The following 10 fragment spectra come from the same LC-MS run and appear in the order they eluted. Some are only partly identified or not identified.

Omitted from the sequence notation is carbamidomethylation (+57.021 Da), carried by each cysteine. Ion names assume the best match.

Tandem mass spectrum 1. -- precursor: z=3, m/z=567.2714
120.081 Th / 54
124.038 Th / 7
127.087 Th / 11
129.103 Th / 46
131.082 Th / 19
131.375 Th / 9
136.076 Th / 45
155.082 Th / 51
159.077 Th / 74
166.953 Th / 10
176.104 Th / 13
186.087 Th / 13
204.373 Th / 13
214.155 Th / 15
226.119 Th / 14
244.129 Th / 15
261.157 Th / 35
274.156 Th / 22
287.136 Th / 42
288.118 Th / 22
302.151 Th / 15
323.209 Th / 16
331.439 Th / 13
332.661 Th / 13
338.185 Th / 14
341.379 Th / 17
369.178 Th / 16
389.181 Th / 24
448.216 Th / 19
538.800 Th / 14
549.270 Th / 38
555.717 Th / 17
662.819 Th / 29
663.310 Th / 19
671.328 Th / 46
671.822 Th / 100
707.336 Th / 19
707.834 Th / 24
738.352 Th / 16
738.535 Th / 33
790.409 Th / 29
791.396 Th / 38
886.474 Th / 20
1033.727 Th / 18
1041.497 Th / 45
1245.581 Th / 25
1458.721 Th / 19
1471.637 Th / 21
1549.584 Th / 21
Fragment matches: 261.157 y2 +NK | 131.082 y2²⁺ | 791.396 y7 | 1041.497 y9 +SY | 1245.581 y11 +GF | 671.822 y12²⁺ +P | 707.336 y13²⁺ +A | 159.077 b2 +TG | 287.136 b3 +Q | 129.103 y1-H2O | 244.129 y2-NH3 | 662.819 y12-H2O²⁺ | 663.310 y12-NH3²⁺ | 127.087 int(PG-CO) | 155.082 int(PG) | 186.087 int(GQ) | 226.119 int(APG) | 288.118 int(TDA) | 302.151 int(PGF) | 389.181 int(PGFS) | 120.081 immonium F | 136.076 immonium Y | 707.834 y13²⁺ iso1
Possible sequences:
1. TGQAPGFSYTDAN[Deamidated]KNK (fair)

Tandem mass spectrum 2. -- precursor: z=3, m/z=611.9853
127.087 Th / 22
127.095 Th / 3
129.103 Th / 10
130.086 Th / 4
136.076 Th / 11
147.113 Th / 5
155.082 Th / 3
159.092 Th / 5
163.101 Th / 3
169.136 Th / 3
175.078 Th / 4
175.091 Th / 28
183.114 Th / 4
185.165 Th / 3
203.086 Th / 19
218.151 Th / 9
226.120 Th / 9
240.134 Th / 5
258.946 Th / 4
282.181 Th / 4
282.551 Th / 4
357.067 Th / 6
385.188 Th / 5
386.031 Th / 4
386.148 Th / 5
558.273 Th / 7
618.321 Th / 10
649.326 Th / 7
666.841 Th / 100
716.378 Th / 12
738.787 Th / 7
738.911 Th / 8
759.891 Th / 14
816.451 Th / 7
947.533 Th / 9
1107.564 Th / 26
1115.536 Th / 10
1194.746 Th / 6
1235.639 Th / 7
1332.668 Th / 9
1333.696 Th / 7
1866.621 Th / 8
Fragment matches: 147.113 y1 +K | 218.151 y2 +A | 947.533 y8 | 1107.564 y9 +C | 618.321 y10²⁺ +Q | 1332.668 y11 +P | 666.841 y11²⁺ | 716.378 y12²⁺ +V | 759.891 y13²⁺ +S | 203.086 b2 +AM | 129.103 y1-H2O | 130.086 y1-NH3 | 385.188 b4-H2O | 1115.536 b10-H2O | 175.091 a2 | 226.120 int(PQ) | 386.148 int(PQC)
Possible sequences:
1. AMLSVPQCFVRPTEAK (firm)
Precursor error: +3.5 ppm
Bond coverage: 9 of 15
Peptide ends: one end was not made by the enzyme

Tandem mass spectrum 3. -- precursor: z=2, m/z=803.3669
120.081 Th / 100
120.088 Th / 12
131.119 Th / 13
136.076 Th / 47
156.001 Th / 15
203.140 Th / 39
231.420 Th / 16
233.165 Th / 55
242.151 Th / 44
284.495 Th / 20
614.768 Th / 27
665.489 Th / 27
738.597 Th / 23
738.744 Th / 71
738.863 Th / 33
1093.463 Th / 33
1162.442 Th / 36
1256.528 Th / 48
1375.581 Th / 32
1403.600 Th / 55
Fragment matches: 203.140 y2 +IA | 242.151 b2 +LQ | 1093.463 b9 | 1256.528 b10 +Y | 1403.600 b11 +F | 120.081 immonium F | 136.076 immonium Y
Possible sequences:
1. LQEGYDHSYYFIA (good)
Precursor error: +2.8 ppm
Bond coverage: 4 of 12
Peptide ends: one end was not made by the enzyme

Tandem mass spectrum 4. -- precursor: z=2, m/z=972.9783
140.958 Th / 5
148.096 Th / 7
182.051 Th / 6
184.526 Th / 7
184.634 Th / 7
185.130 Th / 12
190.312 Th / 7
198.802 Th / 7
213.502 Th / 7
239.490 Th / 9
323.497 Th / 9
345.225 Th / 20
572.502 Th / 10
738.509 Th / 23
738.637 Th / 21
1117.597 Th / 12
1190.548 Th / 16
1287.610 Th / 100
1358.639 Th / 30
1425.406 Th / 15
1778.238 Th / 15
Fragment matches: 345.225 y3 +GIR | 1190.548 y10 | 1287.610 y11 +P | 1358.639 y12 +A | 185.130 b2 +LA
Possible sequences:
1. LAATTEAPGEYFFSDGIR (good)
Precursor error: +8.0 ppm
Bond coverage: 5 of 17
Peptide ends: one end was not made by the enzyme

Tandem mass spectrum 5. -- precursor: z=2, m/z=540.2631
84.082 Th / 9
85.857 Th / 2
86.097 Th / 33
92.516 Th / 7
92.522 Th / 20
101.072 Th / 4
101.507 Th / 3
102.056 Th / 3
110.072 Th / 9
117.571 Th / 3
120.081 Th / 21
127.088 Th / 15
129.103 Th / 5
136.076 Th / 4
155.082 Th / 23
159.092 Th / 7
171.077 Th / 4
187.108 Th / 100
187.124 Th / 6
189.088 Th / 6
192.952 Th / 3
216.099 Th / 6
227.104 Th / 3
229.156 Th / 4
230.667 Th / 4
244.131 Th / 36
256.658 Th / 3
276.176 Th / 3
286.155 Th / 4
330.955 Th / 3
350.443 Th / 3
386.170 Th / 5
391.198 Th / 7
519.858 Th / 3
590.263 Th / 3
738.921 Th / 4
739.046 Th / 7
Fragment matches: 187.108 y2 +PA | 244.131 y3 +G | 391.198 y4 +F | 189.088 b2 +TS | 590.263 b5 +SQW | 171.077 b2-H2O | 386.170 b4-H2O | 127.088 int(GP-CO) | 155.082 int(GP) | 216.099 int(SQ) | 286.155 int(WV) | 101.072 immonium Q | 120.081 immonium F | 159.092 immonium W
Possible sequences:
1. TSSQWVFGPA (firm)
Precursor error: +3.0 ppm
Bond coverage: 5 of 9
Peptide ends: one end was not made by the enzyme

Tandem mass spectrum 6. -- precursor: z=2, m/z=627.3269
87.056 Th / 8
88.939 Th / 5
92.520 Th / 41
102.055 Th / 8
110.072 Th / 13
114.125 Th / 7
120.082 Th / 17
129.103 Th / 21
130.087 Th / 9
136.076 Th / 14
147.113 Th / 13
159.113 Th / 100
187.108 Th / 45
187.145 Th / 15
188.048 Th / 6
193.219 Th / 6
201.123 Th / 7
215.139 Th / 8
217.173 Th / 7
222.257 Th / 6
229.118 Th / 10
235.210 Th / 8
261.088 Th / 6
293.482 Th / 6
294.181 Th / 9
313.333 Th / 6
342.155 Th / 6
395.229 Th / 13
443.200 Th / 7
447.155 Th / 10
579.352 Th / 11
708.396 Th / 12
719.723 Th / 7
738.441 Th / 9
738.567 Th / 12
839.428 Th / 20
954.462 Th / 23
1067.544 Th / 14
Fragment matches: 147.113 y1 +K | 294.181 y2 +F | 395.229 y3 +T | 579.352 y5 +AI | 708.396 y6 +E | 839.428 y7 +M | 954.462 y8 +D | 1067.544 y9 +L | 187.108 b2 +SV | 129.103 y1-H2O | 130.087 y1-NH3 | 159.113 a2 | 187.145 int(IT-CO) | 201.123 int(LD-CO) | 215.139 int(IT) | 229.118 int(LD) | 447.155 int(DMEA) | 102.055 immonium E | 120.082 immonium F
Possible sequences:
1. SVLDMEAITFK (firm)
Precursor error: +1.5 ppm
Bond coverage: 8 of 10
Peptide ends: one end was not made by the enzyme

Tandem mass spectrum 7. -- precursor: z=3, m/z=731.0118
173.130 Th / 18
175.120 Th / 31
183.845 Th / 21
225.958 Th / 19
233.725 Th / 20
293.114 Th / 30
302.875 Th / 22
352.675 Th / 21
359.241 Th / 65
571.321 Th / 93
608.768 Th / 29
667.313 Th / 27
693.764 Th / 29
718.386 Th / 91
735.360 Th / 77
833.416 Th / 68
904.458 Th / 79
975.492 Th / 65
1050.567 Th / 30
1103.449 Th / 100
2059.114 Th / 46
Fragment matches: 175.120 y1 +R | 359.241 y3 +LA | 571.321 y5 +PD | 718.386 y6 +F | 833.416 y7 +D | 904.458 y8 +A | 975.492 y9 +A | 1103.449 b9 | 608.768 b10²⁺ +I
Possible sequences:
1. EAIYHEMDNIAADFPDLAR (good)
Precursor error: +3.8 ppm
Bond coverage: 8 of 18
Peptide ends: one end was not made by the enzyme

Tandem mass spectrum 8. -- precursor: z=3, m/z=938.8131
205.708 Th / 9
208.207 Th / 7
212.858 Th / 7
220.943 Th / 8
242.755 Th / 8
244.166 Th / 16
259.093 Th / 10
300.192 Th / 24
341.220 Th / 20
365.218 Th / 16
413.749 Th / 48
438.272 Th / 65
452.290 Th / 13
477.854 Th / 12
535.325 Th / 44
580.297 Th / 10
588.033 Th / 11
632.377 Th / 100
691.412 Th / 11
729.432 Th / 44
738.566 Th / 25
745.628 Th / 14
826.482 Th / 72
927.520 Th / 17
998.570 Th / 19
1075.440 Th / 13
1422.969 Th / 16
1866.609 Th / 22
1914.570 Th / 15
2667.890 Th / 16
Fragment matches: 244.166 y2 +PK | 341.220 y3 +P | 438.272 y4 +P | 535.325 y5 +P | 632.377 y6 +P | 729.432 y7 +P | 365.218 y7²⁺ | 826.482 y8 +P | 413.749 y8²⁺ | 998.570 y10 +AT | 300.192 b3 +SVL | 452.290 b5-H2O | 259.093 int(EE)
Possible sequences:
1. SVLLGVDLGSMDEEEEIATPPPPPPPK (good)
Precursor error: +4.6 ppm
Bond coverage: 9 of 26
Peptide ends: one end was not made by the enzyme

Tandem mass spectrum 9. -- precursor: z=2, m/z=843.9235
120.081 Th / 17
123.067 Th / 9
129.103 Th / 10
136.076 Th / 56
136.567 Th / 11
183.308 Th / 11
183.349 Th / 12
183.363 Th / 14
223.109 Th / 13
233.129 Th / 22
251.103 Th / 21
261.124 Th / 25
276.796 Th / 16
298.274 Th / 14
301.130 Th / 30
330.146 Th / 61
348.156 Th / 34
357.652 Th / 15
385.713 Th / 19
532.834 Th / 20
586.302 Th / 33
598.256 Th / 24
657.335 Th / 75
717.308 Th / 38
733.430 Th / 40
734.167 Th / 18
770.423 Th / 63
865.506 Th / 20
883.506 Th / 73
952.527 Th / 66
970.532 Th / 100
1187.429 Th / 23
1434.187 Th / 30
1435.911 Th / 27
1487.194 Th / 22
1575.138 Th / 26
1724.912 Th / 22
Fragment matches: 717.308 y6 | 301.130 b2 +HY | 586.302 b5 +TIA | 657.335 b6 +A | 770.423 b7 +L | 385.713 b7²⁺ | 883.506 b8 +L | 970.532 b9 +S | 865.506 b8-H2O | 952.527 b9-H2O | 223.109 int(YS-CO) | 233.129 int(PY-CO) | 251.103 int(YS) | 261.124 int(PY) | 330.146 int(SPY-H2O) | 348.156 int(SPY) | 598.256 int(PYSYS) | 136.076 immonium Y
Possible sequences:
1. HYTIAALLSPYSYST (good)
Precursor error: +1.4 ppm
Bond coverage: 6 of 14
Peptide ends: one end was not made by the enzyme

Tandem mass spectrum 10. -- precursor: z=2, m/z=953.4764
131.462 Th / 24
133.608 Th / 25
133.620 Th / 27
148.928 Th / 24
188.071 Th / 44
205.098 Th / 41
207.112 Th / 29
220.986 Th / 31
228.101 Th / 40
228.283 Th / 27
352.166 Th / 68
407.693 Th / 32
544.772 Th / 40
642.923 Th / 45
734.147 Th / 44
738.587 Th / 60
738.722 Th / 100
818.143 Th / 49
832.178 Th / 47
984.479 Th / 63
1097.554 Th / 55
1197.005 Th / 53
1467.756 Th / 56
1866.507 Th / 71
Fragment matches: 205.098 y1 +W | 352.166 y2 +F | 984.479 b10 | 1097.554 b11 +L | 1467.756 b14 +QEI
Possible sequences:
1. LDRDPASGTALQEISFW (good)
Precursor error: +6.0 ppm
Bond coverage: 5 of 16
Peptide ends: one end was not made by the enzyme

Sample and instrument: Sample conditions: organism: Schmidingerella; strain: SPMC 176; material: shells; medium: artificial seawater with f/2 medium, fed Heterocapsa triquetra and Isochrysis galbana; extract: proteinase K then trypsin digest. Digestion was done with trypsin. Setup: Q Exactive, HCD.